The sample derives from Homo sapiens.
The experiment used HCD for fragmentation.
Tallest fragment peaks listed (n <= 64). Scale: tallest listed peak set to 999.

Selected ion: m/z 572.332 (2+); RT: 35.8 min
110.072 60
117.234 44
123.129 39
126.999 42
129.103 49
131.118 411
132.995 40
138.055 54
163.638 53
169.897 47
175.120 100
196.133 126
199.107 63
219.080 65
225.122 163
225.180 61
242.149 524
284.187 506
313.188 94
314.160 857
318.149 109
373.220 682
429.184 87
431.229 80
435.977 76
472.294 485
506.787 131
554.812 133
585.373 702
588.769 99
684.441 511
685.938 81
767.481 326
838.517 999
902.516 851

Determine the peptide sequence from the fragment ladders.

Taking the precursor at m/z 572.332 with its charge of 2+, we get a neutral mass of 1142.649 Da.

The y series is read from the C-terminus and starts from water plus a proton (19.018):
y1 175.120: +156.102 = R
y3 373.220: +198.100 = perhaps P + T (order unknown)
y4 472.294: +99.074 = V
y5 585.373: +113.079 = L/I
y6 684.441: +99.068 = V
y8 902.516: +218.075 = perhaps A + M(+15.99), or M + S (order unknown)
The gap from the last y ion to the whole peptide (MH+) is 241.14, which corresponds to perhaps L/I + Q (order unknown)

b ions in order from the N-terminus, measured from a proton (1.007):
b2 242.149: +241.142 = perhaps L/I + Q (order unknown)
b3 313.188: +71.039 = A

Across the two ladders, b 313.188 to the complement of y 684.441: 147.03 = M(+15.99)

Partial sequence: {241.142}AM(ox)VLV{198.100}R. L stands for leucine or isoleucine, which have the same mass.

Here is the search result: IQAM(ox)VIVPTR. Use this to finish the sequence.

241.142 = IQ (calculated 241.143)
198.100 = PT (calculated 198.100)
Total: 1142.648 Da calculated, 1142.649 Da from the precursor.

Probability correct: 99%
Annotated peaks:
| m/z | ion |
|---|---|
| 838.517 | y8-CH4SO |
| 902.516 | y8 |
| 585.373 | y5 |
| 373.220 | y3 |
| 242.149 | b2 |
| 684.441 | y6 |
| 284.187 | y5-H2O^2 |
| 472.294 | y4 |
| 767.481 | y7-CH4SO |
| 225.122 | b2-NH3 |
| 506.787 | y9-H2O^2 |
| 318.149 | int(AM(ox)V) |
| 175.120 | y1 |
| 313.188 | b3 |
| 219.080 | int(AM(ox)) |
| 199.107 | int(PT) |